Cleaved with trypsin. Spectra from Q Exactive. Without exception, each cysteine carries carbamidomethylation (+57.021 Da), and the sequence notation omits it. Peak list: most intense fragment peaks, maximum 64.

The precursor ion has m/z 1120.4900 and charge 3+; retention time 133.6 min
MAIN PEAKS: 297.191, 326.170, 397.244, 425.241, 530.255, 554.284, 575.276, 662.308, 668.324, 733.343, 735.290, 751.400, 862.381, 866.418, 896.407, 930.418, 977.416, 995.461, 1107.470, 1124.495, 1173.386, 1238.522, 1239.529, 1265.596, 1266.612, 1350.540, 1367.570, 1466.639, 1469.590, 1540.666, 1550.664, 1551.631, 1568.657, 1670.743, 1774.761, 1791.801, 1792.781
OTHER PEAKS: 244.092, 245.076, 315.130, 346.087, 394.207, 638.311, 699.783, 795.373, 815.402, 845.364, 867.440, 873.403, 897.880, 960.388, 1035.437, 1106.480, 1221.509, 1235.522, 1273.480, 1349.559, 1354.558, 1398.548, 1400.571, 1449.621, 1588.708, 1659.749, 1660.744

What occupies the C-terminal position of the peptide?
Residue: asparagine (N).

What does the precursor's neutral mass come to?
A neutral mass of 3358.448 Da follows from (m/z − 1.00728) × 3.

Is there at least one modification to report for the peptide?
No, none to report.

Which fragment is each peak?
575.28 y5+, 662.31 y6+ +S, 733.34 y7+ +A, 862.38 y8+ +E, 977.42 y9+ +D, 1238.52 y11+ +NF, 1367.57 y12+ +E, 1466.64 y13+ +V, 1791.80 y16+ +PDL, 896.41 y16++, 297.19 b3+ +APK, 638.31 b6+ +PED, 751.40 b7+ +I, 866.42 b8+ +D, 995.46 b9+ +E, 1124.50 b10+ +E, 1239.53 b11+ +D, 1354.56 b12+ +D, 1469.59 b13+ +D, 735.29 b13++, 1568.66 b14+ +V, 1349.56 b24++, 315.13 y3-H2O+, 845.36 y8-NH3+, 960.39 y9-NH3+, 1350.54 y12-NH3+, 1449.62 y13-NH3+, 1774.76 y16-NH3+, 1106.48 b10-H2O+, 1107.47 b10-NH3+, 1221.51 b11-H2O+, 1550.66 b14-H2O+, 1551.63 b14-NH3+, 1540.67 a14+, 244.09 internal EN, 245.08 internal ED, 326.17 internal PDL, 346.09 internal DDD, 425.24 internal VPDL, 668.32 internal PDLVEN

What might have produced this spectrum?
APKPEDIDEEDDDVPDLVENFDEASKNEAN (firm)

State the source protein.
ASH1 like histone lysine methyltransferase (EGK_01394, G7MDX5, Macaca mulatta), residues 2767 to 2796 (not unique: other genes encoding it, 2).

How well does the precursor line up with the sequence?
The mass error is -0.1 ppm, as the calculated m/z is 1120.4901.